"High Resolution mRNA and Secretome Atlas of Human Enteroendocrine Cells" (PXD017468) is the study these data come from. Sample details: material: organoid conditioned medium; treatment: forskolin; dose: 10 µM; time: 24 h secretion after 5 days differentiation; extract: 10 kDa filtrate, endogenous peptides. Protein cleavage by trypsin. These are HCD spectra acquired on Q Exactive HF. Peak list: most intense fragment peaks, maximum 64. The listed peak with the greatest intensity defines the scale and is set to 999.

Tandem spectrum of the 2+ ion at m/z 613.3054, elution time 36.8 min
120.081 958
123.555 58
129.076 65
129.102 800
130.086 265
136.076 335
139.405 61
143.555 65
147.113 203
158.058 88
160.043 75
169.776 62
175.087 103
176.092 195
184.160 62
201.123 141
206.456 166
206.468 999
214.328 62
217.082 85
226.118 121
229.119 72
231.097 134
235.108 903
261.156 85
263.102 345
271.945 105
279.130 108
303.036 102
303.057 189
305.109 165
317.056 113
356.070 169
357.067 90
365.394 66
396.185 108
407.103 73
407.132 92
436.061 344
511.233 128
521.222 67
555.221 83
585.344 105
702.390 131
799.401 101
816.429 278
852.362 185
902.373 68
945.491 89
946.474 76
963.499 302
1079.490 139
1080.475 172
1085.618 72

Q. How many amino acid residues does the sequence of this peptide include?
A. It has 10 residues.

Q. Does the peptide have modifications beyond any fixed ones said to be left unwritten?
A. No, nothing to report.

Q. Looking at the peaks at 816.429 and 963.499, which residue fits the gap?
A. A gap of 147.070 fits phenylalanine (F), residue mass 147.068.

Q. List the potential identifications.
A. DFFNGRDLNK
Probability correct: 99%
Other contenders: none

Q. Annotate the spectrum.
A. Imm-F at 120.08, y1-H2O+ at 129.10, y1-NH3+ at 130.09, y1+ at 147.11, a2+ at 235.11, y2+ at 261.16, b2+ at 263.10, y6+ at 702.39, y7-NH3+ at 799.40, y7+ at 816.43, b7+ at 852.36, y8-H2O+ at 945.49, y8-NH3+ at 946.47, y8+ at 963.50, b9+ at 1079.49

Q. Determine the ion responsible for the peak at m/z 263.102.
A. It is b2+ at m/z 263.102: the first 2 residues (DF), charge 1+.

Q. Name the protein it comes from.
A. Heat shock 70 kDa protein 1A (HSPA1A, P0DMV8), residues 352 to 361.

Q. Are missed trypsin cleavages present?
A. missed=1; after R6.

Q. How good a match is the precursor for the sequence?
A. Calculated m/z: 613.3016; error: +6.1 ppm.